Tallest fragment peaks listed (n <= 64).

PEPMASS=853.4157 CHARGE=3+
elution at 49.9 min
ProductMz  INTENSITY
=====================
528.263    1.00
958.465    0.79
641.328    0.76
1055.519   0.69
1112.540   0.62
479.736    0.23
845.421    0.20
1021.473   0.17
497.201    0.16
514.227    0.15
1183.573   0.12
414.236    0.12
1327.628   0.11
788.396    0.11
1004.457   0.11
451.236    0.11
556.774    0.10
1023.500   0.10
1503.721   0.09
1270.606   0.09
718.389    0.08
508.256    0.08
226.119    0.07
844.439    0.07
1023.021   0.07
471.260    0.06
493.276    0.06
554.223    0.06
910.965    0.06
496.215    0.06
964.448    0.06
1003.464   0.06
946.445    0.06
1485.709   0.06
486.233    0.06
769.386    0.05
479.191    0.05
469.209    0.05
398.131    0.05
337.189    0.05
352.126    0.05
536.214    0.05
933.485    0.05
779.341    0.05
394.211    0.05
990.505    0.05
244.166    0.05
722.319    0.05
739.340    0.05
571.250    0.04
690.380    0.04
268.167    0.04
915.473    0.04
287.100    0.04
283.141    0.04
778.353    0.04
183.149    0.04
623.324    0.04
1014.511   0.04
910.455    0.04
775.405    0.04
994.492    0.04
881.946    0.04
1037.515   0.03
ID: unassigned
Precursor neutral mass: 2557.225 Da

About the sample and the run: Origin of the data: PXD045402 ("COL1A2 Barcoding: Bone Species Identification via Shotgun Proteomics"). Recorded for this sample: material: bone; organism: Xiphias gladius (swordfish); extract: EDTA-decalcified, heat-gelatinized collagen, trypsin digest. Protease for the digest: trypsin. Acquisition: HCD on Q Exactive.